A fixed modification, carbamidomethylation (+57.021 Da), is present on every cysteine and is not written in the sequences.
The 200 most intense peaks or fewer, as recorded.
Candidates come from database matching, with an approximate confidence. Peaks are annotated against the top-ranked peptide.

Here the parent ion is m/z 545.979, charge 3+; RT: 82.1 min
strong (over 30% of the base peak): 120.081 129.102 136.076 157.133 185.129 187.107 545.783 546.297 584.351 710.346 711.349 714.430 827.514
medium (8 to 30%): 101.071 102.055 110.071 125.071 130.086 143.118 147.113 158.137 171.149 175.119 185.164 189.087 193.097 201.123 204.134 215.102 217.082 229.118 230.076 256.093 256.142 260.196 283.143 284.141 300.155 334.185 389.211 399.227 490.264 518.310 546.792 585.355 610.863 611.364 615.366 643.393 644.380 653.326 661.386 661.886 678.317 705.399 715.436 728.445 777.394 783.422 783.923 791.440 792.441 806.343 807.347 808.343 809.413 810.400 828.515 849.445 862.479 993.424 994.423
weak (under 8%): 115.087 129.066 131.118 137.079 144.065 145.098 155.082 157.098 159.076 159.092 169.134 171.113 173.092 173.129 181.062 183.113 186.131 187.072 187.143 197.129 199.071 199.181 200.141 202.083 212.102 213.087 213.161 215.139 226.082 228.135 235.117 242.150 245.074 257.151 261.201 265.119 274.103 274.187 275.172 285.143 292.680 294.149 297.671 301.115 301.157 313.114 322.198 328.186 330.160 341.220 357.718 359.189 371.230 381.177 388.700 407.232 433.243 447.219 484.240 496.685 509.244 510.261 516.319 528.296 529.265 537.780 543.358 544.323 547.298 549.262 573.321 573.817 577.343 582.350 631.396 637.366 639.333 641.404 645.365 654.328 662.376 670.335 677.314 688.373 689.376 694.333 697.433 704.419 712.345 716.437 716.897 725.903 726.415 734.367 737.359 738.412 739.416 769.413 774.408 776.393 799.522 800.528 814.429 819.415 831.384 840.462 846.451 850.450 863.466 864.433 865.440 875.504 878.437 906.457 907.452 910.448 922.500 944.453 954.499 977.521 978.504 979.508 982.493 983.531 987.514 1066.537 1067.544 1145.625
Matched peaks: 147.113: y1 +K, 204.134: y2 +G, 275.172: y3 +A, 389.211: y4 +N, 490.264: y5 +T, 653.326: y6 +Y, 710.346: y7 +G, 809.413: y8 +V, 922.500: y9 +L, 197.129: b2 +VP, 334.185: b3 +H, 544.323: b5 +PI, 643.393: b6 +V, 322.198: b6++, 714.430: b7 +A, 357.718: b7++, 827.514: b8 +L, 716.897: b14++, 129.102: y1-H2O, 130.086: y1-NH3, 187.107: y2-NH3, 169.134: a2, 799.522: a8, 341.220: internal ALVG, 433.243: internal LVGY, 615.366: internal PHPIVA, 110.071: imm H, 136.076: imm Y, 137.079: imm Y isotope, 654.328: y6 isotope, 711.349: y7 isotope, 715.436: b7 isotope, 716.437: b7 2nd isotope, 800.528: a8 isotope, 828.515: b8 isotope
Shortlist:
- VPHPIVALVGYTNAGK: secure
Modifications: none
Calculated monoisotopic mass: 1634.9144 Da
Intensity explained: 29%
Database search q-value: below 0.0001
Order not shown by the fragments: V1-P2, P4-I5

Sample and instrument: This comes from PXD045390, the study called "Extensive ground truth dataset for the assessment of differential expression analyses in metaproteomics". Digested with trypsin. MS instrument: Orbitrap Exploris 480 | fragmentation: HCD.